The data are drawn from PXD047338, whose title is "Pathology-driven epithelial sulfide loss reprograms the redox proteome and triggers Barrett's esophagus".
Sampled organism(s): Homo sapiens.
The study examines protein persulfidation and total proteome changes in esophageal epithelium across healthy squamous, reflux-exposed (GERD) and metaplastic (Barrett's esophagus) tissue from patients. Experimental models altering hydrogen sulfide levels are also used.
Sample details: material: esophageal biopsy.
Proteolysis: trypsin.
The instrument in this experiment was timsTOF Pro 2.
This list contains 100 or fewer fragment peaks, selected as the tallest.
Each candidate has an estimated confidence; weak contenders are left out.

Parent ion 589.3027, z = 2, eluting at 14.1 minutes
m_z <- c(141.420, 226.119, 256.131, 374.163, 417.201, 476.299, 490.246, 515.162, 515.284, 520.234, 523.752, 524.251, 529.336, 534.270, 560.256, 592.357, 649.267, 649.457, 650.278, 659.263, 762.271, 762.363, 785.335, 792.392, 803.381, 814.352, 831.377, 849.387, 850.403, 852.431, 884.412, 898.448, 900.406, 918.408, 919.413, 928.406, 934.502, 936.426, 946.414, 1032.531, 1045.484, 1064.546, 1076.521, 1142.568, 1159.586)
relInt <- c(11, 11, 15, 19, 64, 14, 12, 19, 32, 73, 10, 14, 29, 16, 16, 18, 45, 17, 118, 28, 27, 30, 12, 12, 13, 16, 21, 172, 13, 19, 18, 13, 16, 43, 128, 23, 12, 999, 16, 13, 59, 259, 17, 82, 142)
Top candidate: LKSSLEEESR
Probability: 0.99
PTMs: none | Formula: C48H84N14O20 | Theoretical neutral mass: 1176.5986 Da | Mass error: -6.6 ppm | Share of listed intensity explained: 58% | Bond coverage: 5 of 9 | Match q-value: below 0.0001
Ion assignments:
520.23	y4
649.27	y5
762.36	y6
849.39	y7
936.43	y8
529.34	b5
374.16	y3-NH3
831.38	y7-H2O
918.41	y8-H2O
919.41	y8-NH3
523.75	y9-H2O++
524.25	y9-NH3++
898.45	b8-H2O